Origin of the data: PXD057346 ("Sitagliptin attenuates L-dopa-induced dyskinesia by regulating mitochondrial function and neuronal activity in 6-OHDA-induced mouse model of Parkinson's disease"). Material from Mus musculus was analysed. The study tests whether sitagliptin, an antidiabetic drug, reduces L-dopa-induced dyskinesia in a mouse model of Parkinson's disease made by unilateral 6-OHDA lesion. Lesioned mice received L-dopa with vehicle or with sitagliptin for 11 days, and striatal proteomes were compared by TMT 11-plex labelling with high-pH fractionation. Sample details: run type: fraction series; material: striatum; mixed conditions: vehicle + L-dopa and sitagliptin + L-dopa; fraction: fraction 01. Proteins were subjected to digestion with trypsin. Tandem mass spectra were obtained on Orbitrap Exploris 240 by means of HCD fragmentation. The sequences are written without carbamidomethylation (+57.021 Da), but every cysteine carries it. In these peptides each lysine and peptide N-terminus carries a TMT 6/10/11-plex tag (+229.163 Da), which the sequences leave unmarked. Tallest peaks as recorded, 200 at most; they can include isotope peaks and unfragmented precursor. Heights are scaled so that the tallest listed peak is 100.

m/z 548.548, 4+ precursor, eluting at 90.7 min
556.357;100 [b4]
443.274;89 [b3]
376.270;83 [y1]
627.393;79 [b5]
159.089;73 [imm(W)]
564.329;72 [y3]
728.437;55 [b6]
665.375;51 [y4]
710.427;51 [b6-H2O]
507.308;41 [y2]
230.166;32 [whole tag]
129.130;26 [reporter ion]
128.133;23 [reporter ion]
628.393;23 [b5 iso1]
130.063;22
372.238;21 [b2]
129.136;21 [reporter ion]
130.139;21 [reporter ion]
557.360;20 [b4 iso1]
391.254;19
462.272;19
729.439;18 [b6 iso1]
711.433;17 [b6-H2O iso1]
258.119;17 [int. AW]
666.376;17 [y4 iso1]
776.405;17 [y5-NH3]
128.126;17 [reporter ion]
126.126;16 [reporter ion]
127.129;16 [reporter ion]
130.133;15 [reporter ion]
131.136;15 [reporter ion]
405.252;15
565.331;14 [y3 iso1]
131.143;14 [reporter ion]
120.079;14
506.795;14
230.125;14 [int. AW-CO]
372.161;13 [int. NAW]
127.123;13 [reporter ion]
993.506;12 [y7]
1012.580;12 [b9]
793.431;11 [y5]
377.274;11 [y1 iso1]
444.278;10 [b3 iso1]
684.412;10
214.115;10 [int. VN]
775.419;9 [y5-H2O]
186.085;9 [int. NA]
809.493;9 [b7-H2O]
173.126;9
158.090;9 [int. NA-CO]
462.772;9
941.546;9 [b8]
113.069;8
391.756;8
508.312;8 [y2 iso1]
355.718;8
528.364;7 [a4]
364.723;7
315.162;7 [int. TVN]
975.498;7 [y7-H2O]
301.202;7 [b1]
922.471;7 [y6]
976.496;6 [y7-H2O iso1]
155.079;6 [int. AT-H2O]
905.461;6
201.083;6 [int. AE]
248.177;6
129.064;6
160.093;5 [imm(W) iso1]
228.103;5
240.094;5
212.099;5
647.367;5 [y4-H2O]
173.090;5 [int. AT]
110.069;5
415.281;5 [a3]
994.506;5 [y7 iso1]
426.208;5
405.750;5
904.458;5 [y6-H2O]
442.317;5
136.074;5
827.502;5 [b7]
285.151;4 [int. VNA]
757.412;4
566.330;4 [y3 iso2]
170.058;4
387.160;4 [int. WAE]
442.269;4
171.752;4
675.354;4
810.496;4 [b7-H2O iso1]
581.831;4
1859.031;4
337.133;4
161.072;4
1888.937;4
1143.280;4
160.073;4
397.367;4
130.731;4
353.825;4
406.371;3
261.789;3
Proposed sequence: AAALATVNAWAEQTGMK
Posterior probability: 99%
Mods: only the fixed ones
Molecular formula: C91[13C]8H161N23[15N]2O28S
Matched intensity: 82%
Protein match: Cytoskeleton-associated protein 5 (Ckap5, A2AGT5)
Order not shown by the fragments: none